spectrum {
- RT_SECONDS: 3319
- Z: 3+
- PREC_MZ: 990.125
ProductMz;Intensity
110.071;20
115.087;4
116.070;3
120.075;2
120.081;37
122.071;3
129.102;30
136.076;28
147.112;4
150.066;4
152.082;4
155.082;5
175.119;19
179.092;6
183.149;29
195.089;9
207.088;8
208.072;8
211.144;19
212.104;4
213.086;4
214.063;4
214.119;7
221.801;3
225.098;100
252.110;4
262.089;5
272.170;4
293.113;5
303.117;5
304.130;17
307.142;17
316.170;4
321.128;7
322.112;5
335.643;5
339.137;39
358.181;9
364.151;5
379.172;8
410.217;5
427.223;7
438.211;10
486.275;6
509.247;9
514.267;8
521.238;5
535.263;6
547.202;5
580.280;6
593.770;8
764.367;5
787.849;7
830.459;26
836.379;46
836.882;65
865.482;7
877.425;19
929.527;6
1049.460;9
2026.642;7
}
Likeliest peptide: SHNVAAGSYEAPLPPGSFHGDFAYGTYR
P(correct): 0.90
Runners-up: nothing close
Chemical formula: C135H186N36O41; Calculated monoisotopic mass: 2967.3576 Da; Intensity explained: 68%; Backbone bonds with an ion: 11 of 27; From protein: Protein transport protein Sec16A (SEC16A, O15027); Position in protein: 1382-1409; Species: Homo sapiens
Annotated peaks:
y1 175.119
y7 877.425
y9 1049.460
y10²⁺ 593.770
y14²⁺ 787.849
y15²⁺ 836.379
b2 225.098
b3 339.137
b4 438.211
b5 509.247
b6 580.280
b2-H2O 207.088
b3-H2O 321.128
b3-NH3 322.112
internal PG 155.082
internal PL-CO 183.149
internal HG 195.089
internal PL 211.144
internal NV 214.119
internal HN 252.110
internal YE 293.113
internal YEA 364.151
imm H 110.071
imm F 120.081
imm Y 136.076
y15²⁺+i 836.882

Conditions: The material is from Homo sapiens. Experimental condition: strain: HEK293T; material: cells; genotype: control shRNA; extract: anti-FLAG immunoprecipitation. Enzyme used for proteolysis: trypsin. Instrument: Q Exactive, HCD.